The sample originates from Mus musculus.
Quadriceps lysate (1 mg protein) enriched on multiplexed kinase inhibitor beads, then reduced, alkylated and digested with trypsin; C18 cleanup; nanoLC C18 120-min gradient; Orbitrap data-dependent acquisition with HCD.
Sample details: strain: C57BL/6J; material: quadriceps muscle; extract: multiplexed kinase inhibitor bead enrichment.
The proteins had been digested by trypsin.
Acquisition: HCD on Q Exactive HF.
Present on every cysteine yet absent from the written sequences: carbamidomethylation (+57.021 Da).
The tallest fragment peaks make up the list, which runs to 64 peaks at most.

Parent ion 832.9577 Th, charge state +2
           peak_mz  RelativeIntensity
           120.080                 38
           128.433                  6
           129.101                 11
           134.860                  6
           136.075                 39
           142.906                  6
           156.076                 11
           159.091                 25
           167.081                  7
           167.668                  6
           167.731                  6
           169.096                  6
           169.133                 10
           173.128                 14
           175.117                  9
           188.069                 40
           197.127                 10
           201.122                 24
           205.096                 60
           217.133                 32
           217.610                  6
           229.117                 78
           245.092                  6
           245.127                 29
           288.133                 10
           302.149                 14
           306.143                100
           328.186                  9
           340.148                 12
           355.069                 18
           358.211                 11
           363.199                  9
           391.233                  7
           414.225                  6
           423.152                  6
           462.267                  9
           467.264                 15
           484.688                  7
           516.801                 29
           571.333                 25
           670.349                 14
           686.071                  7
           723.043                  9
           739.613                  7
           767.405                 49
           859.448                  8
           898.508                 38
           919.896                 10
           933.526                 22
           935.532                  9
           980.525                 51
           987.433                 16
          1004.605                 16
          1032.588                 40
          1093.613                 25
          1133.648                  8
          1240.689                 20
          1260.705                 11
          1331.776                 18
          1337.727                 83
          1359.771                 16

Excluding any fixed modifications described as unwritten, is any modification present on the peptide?
No reportable modification.

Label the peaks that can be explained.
{"y1 +W": 205.10, "y2 +T": 306.14, "y6": 670.35, "y7 +P": 767.41, "y9 +GR": 980.53, "y10 +I": 1093.61, "y11 +F": 1240.69, "y12 +P": 1337.73, "b2 +ID": 229.12, "b3 +V": 328.19, "b8": 898.51, "b12": 1260.71, "b13 +V": 1359.77, "y2-H2O": 288.13, "a2": 201.12, "a13": 1331.78, "internal PA": 169.10, "internal VP-CO": 169.13, "internal VP": 197.13, "internal PF-CO": 217.13, "internal PF": 245.13, "internal PFI": 358.21, "internal PPPA": 363.20, "internal PPPAV": 462.27, "internal PFIGR": 571.33, "immonium F": 120.08, "immonium W": 159.09}

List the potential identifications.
{"IDVPFIGRPPPAVTW": "almost certain"}